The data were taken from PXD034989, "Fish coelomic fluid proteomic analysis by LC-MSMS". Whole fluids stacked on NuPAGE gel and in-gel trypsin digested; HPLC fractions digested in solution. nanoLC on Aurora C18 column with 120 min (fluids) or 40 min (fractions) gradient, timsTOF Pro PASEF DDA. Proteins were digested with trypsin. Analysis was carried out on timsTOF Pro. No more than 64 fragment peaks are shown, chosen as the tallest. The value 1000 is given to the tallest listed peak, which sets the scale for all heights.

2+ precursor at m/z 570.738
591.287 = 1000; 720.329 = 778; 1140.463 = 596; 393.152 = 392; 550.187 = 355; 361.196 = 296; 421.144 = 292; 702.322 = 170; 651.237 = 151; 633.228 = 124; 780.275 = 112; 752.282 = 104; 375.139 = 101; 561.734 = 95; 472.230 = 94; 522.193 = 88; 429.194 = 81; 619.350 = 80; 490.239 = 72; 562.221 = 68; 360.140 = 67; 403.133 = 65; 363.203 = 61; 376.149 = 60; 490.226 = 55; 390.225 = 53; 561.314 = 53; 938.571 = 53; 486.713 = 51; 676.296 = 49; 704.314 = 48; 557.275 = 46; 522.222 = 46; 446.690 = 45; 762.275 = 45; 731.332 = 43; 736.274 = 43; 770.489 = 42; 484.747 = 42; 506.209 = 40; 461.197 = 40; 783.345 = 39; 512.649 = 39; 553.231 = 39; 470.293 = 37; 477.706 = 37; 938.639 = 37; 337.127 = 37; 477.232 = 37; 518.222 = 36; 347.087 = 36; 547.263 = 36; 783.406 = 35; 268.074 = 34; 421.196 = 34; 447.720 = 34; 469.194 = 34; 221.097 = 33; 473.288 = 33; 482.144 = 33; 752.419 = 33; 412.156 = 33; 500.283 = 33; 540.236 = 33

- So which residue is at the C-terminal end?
  Arginine, written R.

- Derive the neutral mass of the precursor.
  Using (m/z − 1.00728) × 2, the mass is 1139.461 Da.

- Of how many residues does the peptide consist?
  9 residues in total.

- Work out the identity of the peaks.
  y4 at 591.287, y5 at 720.329, p at 1140.463, a4 at 393.152, b5 at 550.187, y2 at 361.196, b4 at 421.144, y5-H2O at 702.322, b6 at 651.237, b6-H2O at 633.228, b7 at 780.275, a7 at 752.282, p-H2O²⁺ at 561.734, y3-H2O at 472.230, a5 at 522.193, y6²⁺ at 429.194, y3 at 490.239, p-NH3²⁺ at 562.221, int(ETE) at 360.140, b4-H2O at 403.133, y7²⁺ at 486.713, b7-H2O at 762.275, y8-H2O²⁺ at 506.209, y7-H2O²⁺ at 477.706

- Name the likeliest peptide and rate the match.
  1. [-17.0265]-QGDHETEWR (0.99)